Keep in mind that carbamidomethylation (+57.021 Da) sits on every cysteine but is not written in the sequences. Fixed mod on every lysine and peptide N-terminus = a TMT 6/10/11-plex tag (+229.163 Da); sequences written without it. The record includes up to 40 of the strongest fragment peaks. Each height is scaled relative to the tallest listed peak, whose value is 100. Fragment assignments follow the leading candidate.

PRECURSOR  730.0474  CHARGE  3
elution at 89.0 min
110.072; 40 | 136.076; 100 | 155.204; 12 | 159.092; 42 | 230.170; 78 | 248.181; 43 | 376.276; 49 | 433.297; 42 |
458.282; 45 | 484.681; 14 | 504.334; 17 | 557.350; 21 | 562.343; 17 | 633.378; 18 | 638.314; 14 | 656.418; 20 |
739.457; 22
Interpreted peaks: y1 (376.276); y2 (433.297); y3 (562.343); y4 (633.378); b2 (458.282); b3 (557.350); b4 (656.418); b5-H2O (739.457); imm. Y (136.076); intact tag (230.170)
What it could be:
1. LDVVTYYDDLEAEGK, 99%
Molecular formula: C93[13C]8H156N18[15N]2O33; Calculated mass: 2187.1353 Da; Bond coverage: 7 of 14; Source protein: Myomesin-2 isoform X1 (myom2b, A0AC58H3X5); Residues: 452-466; Organism: Danio rerio

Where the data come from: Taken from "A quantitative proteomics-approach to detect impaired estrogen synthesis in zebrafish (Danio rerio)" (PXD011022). Organism of origin: Danio rerio. Conditions of this sample: material: liver; time: 21 days exposure. Digestion of the proteins employed trypsin. The instrument in this experiment was Q Exactive.